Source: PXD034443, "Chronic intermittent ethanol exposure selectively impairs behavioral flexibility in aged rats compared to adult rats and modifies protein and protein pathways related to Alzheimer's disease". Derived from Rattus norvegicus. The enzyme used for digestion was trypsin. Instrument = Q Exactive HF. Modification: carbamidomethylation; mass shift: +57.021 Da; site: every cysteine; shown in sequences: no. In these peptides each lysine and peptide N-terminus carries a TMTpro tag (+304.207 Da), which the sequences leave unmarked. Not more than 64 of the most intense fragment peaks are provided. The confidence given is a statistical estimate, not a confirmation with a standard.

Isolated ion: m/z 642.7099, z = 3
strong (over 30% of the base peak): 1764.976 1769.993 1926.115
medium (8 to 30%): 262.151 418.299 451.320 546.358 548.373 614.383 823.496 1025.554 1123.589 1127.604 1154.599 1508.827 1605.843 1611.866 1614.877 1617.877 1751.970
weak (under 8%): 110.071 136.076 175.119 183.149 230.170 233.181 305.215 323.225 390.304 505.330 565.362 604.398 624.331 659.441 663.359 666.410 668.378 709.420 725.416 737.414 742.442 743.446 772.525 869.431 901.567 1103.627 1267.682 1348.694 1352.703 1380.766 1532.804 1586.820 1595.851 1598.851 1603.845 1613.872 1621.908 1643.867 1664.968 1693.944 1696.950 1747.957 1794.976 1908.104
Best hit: LQLLESDKESR
How sure: confident, 99%
Modifications: only the fixed ones | Elemental formula: C71[13C]14H146N18[15N]4O27 | Share of listed intensity explained: 34% | Bond coverage: 8 of 10 | Species: Rattus norvegicus | Neutral mass: 1925.108 Da
Fragment annotation: prec 1926.115 | y10 1508.827 | y4 823.496 | y2 262.151 | b2 546.358 | b1 418.299 | y6 1025.554 | y7 1154.599 | b3 659.441 | y8 1267.682 | y1 175.119 | b9 1664.968 | tag ion 305.215 | b7 1103.627 | y9 1380.766 | b5 901.567 | b4 772.525 | a1 390.304